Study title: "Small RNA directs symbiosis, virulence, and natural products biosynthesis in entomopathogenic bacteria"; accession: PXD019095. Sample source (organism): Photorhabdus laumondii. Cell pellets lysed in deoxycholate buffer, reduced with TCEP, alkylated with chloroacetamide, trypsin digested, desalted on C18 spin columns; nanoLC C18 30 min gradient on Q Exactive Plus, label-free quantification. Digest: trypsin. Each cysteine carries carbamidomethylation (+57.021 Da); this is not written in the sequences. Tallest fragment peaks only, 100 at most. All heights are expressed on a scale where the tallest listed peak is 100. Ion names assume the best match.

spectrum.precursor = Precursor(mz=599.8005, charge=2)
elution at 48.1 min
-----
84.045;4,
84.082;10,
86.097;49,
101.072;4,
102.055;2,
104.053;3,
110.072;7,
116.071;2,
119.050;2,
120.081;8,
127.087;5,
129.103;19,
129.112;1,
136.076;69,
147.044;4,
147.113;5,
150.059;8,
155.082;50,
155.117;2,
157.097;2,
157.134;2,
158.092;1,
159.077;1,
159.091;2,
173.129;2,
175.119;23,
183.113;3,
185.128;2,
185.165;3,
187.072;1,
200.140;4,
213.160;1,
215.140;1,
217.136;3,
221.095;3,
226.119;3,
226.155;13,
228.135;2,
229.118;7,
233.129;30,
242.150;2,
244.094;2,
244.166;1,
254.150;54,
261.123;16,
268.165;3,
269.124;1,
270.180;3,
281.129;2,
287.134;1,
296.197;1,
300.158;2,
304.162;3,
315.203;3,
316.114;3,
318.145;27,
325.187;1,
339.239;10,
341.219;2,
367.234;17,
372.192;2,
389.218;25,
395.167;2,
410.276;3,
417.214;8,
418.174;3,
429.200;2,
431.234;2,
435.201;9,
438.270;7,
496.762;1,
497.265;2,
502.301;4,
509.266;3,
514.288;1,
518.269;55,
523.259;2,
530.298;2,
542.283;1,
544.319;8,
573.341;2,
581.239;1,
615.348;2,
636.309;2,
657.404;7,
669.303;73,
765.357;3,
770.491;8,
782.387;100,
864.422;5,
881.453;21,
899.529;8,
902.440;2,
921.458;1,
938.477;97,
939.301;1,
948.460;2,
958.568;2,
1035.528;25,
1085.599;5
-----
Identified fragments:
84.045,E-H2O immonium
86.097,L/I immonium
102.055,E immonium
104.053,M immonium
127.087,PG-CO internal
129.103,GV-CO internal
129.112,R immonium
136.076,Y immonium
155.082,PG internal
157.097,GV internal
157.134,LA-CO internal
158.092,y1-NH3
175.119,y1
185.128,LA internal
185.165,VL-CO internal
213.160,VL internal
233.129,a2
254.150,PGV internal
261.123,b2
270.180,GVL internal
287.134,y2-NH3
304.162,y2
318.145,b3
341.219,GVLA internal
367.234,PGVL internal
389.218,a4
417.214,b4
418.174,y3-NH3
435.201,y3
438.270,PGVLA internal
502.301,a5
509.266,y9-H2O²⁺
518.269,y9²⁺
530.298,b5
581.239,y4-NH3
669.303,y5
765.357,y6-NH3
782.387,y6
864.422,y7-NH3
881.453,y7
921.458,y8-NH3
938.477,y8
1035.528,y9
Rank 1: YPGVLAYMER - 0.99
Modifications: none | Chemical formula: C55H83N13O15S | Monoisotopic mass: 1197.5852 Da | Share of listed intensity explained: 81% | Bonds covered: 8 of 9 | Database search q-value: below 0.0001 | From protein: DNA polymerase I (polA, A0A6L9JLA7) | Taxon: Photorhabdus laumondii | Precursor neutral mass: 1197.586 Da | Order not fixed by the main ion series: A6-Y7